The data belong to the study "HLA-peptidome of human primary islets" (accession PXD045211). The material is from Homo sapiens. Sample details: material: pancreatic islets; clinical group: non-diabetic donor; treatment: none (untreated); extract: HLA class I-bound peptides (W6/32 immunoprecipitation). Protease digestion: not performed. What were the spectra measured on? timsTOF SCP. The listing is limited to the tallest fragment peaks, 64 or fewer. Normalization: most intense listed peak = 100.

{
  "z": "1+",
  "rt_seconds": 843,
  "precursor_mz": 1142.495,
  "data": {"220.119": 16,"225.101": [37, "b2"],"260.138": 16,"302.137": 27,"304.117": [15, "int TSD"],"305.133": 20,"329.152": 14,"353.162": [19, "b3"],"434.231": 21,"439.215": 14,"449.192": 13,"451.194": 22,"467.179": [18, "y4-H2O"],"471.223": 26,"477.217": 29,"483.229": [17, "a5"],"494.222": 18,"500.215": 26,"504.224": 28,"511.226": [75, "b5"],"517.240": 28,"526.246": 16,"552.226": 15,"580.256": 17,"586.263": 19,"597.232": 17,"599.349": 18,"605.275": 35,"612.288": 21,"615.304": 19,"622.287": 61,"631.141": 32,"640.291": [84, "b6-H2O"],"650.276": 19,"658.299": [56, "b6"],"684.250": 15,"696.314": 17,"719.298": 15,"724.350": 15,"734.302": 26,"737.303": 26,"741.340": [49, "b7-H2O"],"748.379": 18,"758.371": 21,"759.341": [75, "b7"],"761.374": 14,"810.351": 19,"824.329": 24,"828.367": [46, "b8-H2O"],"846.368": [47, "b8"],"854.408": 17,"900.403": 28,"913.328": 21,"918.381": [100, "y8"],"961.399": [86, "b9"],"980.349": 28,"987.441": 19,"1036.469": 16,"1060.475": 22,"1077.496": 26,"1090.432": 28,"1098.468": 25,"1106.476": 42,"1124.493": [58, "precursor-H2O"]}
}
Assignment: HSQGTFTSDY - very strong
Calculated mass: 1141.4676 Da | Matched intensity: 42% | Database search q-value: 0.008 | Protein: Pro-glucagon (GCG, P01275) | Precursor neutral mass: 1141.488 Da